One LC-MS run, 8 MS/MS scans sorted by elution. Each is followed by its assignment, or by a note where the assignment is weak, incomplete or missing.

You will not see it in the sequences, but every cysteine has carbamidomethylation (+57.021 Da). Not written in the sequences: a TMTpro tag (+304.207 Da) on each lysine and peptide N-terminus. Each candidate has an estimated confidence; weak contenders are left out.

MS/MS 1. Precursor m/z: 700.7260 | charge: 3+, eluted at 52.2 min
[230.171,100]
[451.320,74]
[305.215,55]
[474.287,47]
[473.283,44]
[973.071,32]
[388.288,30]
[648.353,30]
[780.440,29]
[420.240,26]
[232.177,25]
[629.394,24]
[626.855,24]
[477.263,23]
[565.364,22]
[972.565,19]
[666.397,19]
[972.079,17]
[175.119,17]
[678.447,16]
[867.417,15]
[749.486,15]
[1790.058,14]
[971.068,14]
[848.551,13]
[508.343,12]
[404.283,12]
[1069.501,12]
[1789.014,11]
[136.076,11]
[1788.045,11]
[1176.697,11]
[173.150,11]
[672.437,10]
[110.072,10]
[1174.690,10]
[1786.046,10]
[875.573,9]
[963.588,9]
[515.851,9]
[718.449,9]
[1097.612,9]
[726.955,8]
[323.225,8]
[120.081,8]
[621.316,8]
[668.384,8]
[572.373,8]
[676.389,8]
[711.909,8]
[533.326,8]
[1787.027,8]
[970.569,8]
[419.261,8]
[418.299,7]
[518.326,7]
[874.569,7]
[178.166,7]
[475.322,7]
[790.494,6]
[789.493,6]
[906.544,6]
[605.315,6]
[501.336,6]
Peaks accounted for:
y1 451.320
y3 2+ 515.851
b2 477.263
b5 867.417
F immonium 120.081
intact tag 305.215
Possible peptides:
1. GDQFDSDFKK via the M+1 peak (80%)

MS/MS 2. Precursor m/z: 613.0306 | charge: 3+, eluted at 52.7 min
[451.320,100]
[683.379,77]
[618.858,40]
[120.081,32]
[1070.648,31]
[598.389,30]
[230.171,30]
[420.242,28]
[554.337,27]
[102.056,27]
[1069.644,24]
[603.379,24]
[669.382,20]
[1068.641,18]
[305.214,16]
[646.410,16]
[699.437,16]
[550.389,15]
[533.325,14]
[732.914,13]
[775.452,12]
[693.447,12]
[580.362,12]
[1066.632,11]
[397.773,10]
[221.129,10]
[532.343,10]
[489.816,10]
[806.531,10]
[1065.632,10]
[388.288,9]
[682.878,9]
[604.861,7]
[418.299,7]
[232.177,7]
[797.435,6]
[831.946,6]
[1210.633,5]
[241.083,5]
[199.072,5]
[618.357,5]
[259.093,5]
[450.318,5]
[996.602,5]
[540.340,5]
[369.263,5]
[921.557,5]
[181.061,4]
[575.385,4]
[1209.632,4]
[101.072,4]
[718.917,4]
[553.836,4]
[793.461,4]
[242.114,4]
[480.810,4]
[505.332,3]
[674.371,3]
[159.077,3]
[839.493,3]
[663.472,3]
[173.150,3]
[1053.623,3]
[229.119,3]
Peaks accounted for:
y1 451.320
y2 550.389
y3 663.472
y5 921.557
b1 418.299
b2 532.343
b3 603.379
a3 575.385
Q immonium 101.072
E immonium 102.056
intact tag 305.214
Possible peptides:
1. INAPSQEEIVK via the M+1 peak (99%)

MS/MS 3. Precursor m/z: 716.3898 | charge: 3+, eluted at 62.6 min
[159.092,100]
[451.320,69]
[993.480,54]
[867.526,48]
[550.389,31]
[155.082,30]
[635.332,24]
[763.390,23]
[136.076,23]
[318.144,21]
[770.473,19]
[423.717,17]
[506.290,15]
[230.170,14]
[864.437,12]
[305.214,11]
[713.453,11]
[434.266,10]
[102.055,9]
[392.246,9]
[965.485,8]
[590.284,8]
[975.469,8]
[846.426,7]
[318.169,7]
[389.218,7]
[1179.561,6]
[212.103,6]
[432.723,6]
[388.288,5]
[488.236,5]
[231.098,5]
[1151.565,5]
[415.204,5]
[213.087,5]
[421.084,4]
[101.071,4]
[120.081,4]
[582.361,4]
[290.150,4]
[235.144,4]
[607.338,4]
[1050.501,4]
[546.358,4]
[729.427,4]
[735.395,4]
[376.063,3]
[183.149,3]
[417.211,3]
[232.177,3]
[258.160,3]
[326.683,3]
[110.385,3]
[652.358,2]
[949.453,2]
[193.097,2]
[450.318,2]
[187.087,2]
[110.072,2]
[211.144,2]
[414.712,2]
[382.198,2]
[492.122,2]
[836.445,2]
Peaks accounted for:
y1 451.320
y2 550.389
y3 713.453
y4 770.473
y5 867.526
y5 2+ 434.266
b1 392.246
b2 506.290
b3 635.332
b4 763.390
b5 864.437
b6 993.480
b7 1179.561
b5-H2O 846.426
b6-H2O 975.469
a3 607.338
a4 735.395
a5 836.445
a6 965.485
a7 1151.565
internal PG 155.082
internal TE-H2O 213.087
internal TE 231.098
internal PGY 318.144
internal VPGY 417.211
Q immonium 101.071
E immonium 102.055
Y immonium 136.076
W immonium 159.092
intact tag 305.214
Possible peptides:
1. SNEQTEWVPGYVK via the M+2 peak (99%)

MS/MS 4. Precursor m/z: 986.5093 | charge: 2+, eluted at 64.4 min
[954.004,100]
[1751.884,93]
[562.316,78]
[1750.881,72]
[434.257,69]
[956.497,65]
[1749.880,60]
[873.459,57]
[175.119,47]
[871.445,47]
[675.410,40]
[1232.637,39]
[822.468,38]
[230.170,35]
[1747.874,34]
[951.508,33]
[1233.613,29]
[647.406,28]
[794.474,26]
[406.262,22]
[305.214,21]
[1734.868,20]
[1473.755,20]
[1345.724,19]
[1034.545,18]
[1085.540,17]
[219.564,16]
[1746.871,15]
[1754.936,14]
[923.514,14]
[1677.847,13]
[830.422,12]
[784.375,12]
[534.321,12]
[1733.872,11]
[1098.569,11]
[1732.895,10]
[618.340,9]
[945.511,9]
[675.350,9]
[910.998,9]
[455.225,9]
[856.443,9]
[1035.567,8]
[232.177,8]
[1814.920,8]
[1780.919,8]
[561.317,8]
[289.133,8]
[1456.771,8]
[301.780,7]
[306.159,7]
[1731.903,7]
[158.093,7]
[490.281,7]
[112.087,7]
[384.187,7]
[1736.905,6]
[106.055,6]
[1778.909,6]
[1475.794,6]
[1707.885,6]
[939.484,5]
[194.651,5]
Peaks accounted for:
y1 175.119
y2 306.159
y4 490.281
y5 561.317
y6 618.340
y9 873.459
b1 434.257
b2 562.316
b4 822.468
b5 951.508
y1-NH3 158.093
y2-NH3 289.133
y9-NH3 856.443
y10-CH4SO 956.497
y11-CH4SO 1085.540
y14-CH4SO 1473.755
b6-CH4SO 1034.545
b14-CH4SO 1732.895
a1 406.262
a2 534.321
a3 647.406
a4 794.474
a5 923.514
prec-CH4SO 2+ 954.004
internal PTGGA 384.187
internal PTGGAA 455.225
R-NH3 immonium 112.087
intact tag 305.214
Possible peptides:
1. EQIFEM[Oxidation]PTGGAAIMR via the M+1 peak (99%)

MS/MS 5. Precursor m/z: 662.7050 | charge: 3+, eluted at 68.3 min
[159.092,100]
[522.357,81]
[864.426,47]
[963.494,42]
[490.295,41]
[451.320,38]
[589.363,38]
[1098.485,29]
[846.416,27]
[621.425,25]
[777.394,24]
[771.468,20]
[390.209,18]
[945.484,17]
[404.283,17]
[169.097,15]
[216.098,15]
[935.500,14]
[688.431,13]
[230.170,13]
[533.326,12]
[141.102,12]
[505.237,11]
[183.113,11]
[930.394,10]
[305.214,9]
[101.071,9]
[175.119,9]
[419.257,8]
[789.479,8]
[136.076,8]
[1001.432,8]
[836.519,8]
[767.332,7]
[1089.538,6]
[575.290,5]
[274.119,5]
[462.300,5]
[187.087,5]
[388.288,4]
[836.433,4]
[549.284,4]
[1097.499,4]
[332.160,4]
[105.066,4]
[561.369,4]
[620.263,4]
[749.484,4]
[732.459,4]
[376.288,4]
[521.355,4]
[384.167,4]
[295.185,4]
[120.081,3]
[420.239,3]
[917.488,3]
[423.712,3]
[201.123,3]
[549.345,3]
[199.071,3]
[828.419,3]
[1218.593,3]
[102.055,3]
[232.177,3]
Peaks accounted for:
y1 451.320
y2 522.357
y3 621.425
y4 749.484
y5 836.519
b1 404.283
b2 533.326
b4 777.394
b5 864.426
b6 963.494
y4-NH3 732.459
b5-H2O 846.416
b6-H2O 945.484
b8-H2O 1218.593
a1 376.288
a5 836.433
a6 935.500
internal SQ 216.098
internal WS 274.119
Q immonium 101.071
E immonium 102.055
W immonium 159.092
intact tag 305.214
Possible peptides:
1. VEEDSVWSQVAK via the M+1 peak (99%)

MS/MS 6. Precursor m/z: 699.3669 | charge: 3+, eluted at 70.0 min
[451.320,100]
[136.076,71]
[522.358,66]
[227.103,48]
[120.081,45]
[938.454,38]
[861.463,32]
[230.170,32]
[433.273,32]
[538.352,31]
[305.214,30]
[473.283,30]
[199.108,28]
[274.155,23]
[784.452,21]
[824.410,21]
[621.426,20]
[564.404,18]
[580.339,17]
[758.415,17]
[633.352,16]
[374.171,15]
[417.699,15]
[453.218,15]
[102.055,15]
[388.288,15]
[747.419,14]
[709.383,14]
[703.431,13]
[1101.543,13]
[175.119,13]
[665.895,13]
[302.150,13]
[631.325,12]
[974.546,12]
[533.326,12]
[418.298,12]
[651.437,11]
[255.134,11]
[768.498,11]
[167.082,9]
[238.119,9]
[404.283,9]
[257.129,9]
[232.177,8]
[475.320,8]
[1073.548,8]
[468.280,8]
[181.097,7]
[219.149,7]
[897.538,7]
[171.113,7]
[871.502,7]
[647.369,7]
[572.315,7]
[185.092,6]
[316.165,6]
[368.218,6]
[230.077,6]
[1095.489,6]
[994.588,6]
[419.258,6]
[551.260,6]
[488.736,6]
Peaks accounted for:
y1 451.320
y2 522.358
y3 621.426
y4 768.498
y5 897.538
y6 994.588
b1 433.273
b2 580.339
b3 709.383
b4 824.410
b5 938.454
internal PEF 374.171
E immonium 102.055
F immonium 120.081
Y immonium 136.076
intact tag 305.214
Possible peptides:
1. QFEDNYPEFVAK via the M+1 peak (90%)

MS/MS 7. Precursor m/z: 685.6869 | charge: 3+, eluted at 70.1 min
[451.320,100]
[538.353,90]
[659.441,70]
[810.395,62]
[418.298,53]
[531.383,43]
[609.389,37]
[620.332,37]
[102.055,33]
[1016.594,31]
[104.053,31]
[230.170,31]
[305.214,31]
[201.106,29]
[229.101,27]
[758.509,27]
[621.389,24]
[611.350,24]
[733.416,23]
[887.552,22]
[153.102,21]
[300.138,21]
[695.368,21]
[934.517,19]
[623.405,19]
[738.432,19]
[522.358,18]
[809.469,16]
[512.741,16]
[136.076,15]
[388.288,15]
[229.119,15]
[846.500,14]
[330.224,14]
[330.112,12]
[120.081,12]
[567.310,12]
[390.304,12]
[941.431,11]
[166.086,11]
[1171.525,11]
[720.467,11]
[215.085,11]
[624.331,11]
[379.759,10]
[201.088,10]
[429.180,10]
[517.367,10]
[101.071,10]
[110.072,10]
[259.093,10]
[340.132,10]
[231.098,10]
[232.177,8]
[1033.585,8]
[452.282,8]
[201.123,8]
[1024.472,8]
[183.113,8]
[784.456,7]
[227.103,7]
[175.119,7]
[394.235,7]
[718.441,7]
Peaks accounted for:
y1 451.320
y2 538.353
y4 784.456
b1 452.282
b2 567.310
b3 624.331
b4 695.368
b5 810.395
b6 941.431
b8 1171.525
y3-CH4SO 621.389
b7-H2O 1024.472
E immonium 102.055
M immonium 104.053
F immonium 120.081
intact tag 305.214
Possible peptides:
1. FDGADMTEVVM[Oxidation]SK via the M+1 peak (99%)

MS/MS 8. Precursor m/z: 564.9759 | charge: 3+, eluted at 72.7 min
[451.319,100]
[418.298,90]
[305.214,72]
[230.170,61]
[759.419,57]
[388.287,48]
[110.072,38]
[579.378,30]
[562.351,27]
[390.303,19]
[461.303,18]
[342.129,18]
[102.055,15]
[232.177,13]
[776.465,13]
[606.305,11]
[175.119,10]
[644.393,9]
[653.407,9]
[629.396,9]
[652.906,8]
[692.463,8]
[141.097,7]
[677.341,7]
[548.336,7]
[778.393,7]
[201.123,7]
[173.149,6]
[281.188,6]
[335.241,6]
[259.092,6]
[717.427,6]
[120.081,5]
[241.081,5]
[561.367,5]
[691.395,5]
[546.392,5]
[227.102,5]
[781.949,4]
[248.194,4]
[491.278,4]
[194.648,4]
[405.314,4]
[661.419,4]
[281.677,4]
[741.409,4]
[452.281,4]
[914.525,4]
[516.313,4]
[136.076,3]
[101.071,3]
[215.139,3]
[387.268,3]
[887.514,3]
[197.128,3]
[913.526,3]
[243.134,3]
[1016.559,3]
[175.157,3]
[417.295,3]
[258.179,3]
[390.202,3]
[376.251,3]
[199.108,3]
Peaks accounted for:
y1 175.119
y3 387.268
y4 516.313
y5 629.396
y6 776.465
y7 913.526
b1 376.251
b2 491.278
b3 606.305
b4 677.341
b5 778.393
E immonium 102.055
H immonium 110.072
F immonium 120.081
intact tag 305.214
y7 iso1 914.525
Possible peptides:
1. ADDATHFLEVIR via the M+2 peak (90%)

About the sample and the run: The sample is from Arabidopsis thaliana. Sample details: material: seedlings; medium: MS solid medium. Digested with trypsin. Measured on Q Exactive HF (HCD).